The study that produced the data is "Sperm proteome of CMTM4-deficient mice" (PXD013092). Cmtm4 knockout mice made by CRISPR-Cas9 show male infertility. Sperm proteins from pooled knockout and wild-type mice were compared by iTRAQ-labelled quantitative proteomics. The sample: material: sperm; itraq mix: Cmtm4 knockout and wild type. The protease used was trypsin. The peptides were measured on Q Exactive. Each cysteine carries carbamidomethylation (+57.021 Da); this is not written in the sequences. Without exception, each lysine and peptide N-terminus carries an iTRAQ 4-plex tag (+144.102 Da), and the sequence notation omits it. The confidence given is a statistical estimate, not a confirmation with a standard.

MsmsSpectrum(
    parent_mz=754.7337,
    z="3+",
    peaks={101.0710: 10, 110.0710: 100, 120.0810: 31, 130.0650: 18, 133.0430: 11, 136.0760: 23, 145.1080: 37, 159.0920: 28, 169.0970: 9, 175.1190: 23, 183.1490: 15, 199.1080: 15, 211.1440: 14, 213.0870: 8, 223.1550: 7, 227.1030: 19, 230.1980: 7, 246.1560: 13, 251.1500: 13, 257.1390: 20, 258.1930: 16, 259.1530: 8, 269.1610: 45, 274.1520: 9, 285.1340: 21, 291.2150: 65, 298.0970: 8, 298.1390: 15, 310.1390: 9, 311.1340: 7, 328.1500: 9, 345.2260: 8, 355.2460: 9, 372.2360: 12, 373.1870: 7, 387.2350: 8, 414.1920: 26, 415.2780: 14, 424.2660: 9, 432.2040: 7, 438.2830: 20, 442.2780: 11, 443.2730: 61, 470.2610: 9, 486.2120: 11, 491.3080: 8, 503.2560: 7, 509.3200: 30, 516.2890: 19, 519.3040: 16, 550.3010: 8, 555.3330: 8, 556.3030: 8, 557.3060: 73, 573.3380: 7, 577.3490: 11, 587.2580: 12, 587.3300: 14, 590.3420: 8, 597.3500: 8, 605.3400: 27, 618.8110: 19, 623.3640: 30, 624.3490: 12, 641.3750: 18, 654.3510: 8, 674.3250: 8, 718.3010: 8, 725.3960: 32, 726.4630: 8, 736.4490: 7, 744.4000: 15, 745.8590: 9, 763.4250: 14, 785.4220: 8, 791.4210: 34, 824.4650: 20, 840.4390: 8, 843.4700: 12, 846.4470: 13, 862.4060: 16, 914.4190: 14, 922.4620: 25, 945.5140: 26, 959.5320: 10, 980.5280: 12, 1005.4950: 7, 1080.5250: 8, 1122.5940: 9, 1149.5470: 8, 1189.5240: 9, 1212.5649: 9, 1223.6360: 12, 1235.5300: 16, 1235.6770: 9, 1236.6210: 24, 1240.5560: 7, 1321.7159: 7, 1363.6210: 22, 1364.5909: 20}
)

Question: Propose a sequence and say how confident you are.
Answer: LSPDPWTPETGLVTDAFK, probability 99%

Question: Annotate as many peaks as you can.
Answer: 120.0810 -> imm F, 145.1080 -> intact tag, 159.0920 -> imm W, 230.1980 -> a1, 258.1930 -> b1, 291.2150 -> y1, 310.1390 -> internal PDP, 328.1500 -> internal TPE, 345.2260 -> b2, 424.2660 -> b3-18, 438.2830 -> y2, 442.2780 -> b3, 491.3080 -> y3-18, 509.3200 -> y3, 557.3060 -> b4, 624.3490 -> y4, 725.3960 -> y5, 824.4650 -> y6, 840.4390 -> b6, 1321.7159 -> y11

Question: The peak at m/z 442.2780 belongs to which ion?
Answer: What appears at m/z 442.2780 is b3, namely the first 3 residues (LSP), charge 1+.

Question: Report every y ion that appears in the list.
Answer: y1, y2, y3, y4, y5, y6 and y11.

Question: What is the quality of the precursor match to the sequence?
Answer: From the calculated m/z, 754.7347, an error of -1.4 ppm follows.

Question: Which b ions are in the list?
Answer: b1, b2, b3, b4 and b6.